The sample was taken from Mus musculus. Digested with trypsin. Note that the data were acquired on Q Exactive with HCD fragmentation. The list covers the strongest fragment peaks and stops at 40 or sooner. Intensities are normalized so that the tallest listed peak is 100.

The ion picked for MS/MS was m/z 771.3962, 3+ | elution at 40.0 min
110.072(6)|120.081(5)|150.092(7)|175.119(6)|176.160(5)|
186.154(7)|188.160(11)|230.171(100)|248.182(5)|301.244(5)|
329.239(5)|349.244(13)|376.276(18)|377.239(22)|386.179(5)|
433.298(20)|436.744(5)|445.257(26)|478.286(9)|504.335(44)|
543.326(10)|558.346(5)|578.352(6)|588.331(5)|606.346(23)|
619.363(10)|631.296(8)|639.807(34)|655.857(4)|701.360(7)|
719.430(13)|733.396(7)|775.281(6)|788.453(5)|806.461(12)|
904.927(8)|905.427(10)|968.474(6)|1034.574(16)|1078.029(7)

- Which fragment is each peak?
  intact tag (230.17), y3+ (504.34), y9++ (639.81), y6++ (445.26), b3+ (606.35), b1+ (377.24), y2+ (433.30), y1+ (376.28), b7+ (1034.57), a1+ (349.24), b4+ (719.43), b5+ (806.46), b13++ isotope (905.43), y4+ (619.36), b2+ (478.29), y9-NH3++ (631.30), b13++ (904.93), a3+ (578.35), y15++ (968.47), imm F (120.08), b5-H2O+ (788.45), int. DRN (386.18), y6-NH3++ (436.74), b3-H2O+ (588.33)

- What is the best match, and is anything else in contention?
  (tmt)-FTQLSIDNC(cam)DRNDAGK(tmt)
Estimated confidence: secure
Alternatives: none close

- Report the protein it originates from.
  Titin (Ttn, A2ASS6), residues 25866 to 25881.

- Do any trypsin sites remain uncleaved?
  Yes; the enzyme missed 1, after R11.

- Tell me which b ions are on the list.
  b1, b2, b3, b4, b5, b7 and b13.